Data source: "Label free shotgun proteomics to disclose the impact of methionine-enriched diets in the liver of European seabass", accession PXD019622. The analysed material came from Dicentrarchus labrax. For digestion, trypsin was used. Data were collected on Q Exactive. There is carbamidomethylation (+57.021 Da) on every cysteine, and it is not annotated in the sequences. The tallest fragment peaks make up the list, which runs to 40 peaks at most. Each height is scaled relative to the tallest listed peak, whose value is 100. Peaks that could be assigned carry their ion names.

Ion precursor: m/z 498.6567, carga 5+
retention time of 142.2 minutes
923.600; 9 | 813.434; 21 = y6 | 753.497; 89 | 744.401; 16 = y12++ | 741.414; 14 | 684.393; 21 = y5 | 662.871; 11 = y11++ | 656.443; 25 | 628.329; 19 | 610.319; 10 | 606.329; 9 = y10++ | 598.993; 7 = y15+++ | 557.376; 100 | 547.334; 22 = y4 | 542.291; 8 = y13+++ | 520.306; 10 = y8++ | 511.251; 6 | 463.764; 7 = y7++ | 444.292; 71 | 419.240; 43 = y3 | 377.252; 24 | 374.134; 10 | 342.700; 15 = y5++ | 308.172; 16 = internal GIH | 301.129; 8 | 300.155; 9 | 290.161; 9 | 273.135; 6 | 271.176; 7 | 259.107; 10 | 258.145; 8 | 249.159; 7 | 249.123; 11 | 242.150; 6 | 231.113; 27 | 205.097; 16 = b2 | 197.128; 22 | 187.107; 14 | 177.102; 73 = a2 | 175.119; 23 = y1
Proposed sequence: GFEFDVGIHYIGDLLEHKPFR - firm
PTMs: none | Chemical formula: C118H169N29O31 | Calculated mass: 2488.2539 Da | Mass error: -2.7 ppm | Intensity explained: 38% | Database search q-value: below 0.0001 | From protein: All-trans-retinol 13,14-reductase (retsat.2, A0A8C4HDT6)